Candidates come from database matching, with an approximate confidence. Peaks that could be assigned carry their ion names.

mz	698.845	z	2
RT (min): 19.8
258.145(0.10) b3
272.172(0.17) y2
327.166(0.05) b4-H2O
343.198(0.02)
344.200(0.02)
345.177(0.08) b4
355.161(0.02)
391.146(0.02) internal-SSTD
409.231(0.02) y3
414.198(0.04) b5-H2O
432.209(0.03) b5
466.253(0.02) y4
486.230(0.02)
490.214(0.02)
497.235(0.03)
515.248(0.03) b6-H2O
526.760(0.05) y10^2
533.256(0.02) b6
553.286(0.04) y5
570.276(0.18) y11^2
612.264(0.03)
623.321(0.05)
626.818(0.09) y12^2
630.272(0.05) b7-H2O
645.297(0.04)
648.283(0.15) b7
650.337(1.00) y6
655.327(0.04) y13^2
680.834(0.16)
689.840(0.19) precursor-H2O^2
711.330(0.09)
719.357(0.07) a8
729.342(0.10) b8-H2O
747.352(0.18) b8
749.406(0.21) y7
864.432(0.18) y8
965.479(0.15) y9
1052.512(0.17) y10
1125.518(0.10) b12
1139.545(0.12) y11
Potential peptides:
- SGLSSTDVPSGHPR (99%)
Precursor neutral mass: 1395.675 Da
Order not shown by the fragments: P13-R14

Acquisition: The sample: run type: standard. Precursor fragmentation: HCD. The peptides are synthetic standards.